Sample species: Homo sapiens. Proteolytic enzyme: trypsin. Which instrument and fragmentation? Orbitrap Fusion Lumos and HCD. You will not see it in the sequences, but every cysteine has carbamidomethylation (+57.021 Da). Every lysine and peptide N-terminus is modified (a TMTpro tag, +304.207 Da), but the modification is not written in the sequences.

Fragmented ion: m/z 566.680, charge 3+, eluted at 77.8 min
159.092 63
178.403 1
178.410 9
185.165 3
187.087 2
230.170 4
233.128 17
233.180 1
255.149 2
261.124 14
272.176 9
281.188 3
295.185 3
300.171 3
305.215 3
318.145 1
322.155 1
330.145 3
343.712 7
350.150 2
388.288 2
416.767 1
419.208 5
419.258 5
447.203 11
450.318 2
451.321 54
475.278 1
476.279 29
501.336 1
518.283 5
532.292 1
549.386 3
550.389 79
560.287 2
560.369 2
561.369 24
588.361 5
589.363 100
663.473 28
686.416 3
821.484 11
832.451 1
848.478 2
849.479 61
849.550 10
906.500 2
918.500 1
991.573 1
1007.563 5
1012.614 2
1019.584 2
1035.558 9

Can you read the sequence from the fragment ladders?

The 3+ precursor ion, m/z 566.680, has neutral mass 1697.018 Da.

y ladder from the C-terminus, baseline water + proton = 19.018:
y1 451.321: +432.303 = K(+304.21)
y2 550.389: +99.068 = V
y3 663.473: +113.084 = L/I
y4 849.550: +186.077 = W
y5 1012.614: +163.064 = Y
MH+ minus the last y ion: 685.41 = a gap of unknown composition

For the b series, read from the N-terminus and start from a proton (1.007):
b1 419.258: +418.251 = N with the terminal +304.21
b2 476.279: +57.021 = G
b3 589.363: +113.084 = L/I
b4 686.416: +97.053 = P
b5 849.479: +163.063 = Y
b6 1035.558: +186.079 = W
Interval from the last b ion to the full peptide (MH+ less H2O): 644.46 = a gap of unknown composition

The peptide NGIPYWIVK is the match, with a theoretical mass of 1697.016 Da. Note that the steps do not separate L from I.

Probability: 99%
Interpreted peaks: 159.09: imm W, 233.13: PY-CO internal, 261.12: PY internal, 272.18: WI-CO internal, 300.17: WI internal, 305.22: cleaved tag, 322.16: YW-CO internal, 350.15: YW internal, 416.77: y4-NH3^2, 419.26: b1, 447.20: PYW internal, 451.32: y1, 476.28: b2, 550.39: y2, 560.29: IPYW internal, 561.37: a3, 589.36: b3, 663.47: y3, 686.42: b4, 821.48: a5, 832.45: b5-NH3, 849.48: b5, 849.55: y4, 1007.56: a6, 1012.61: y5, 1035.56: b6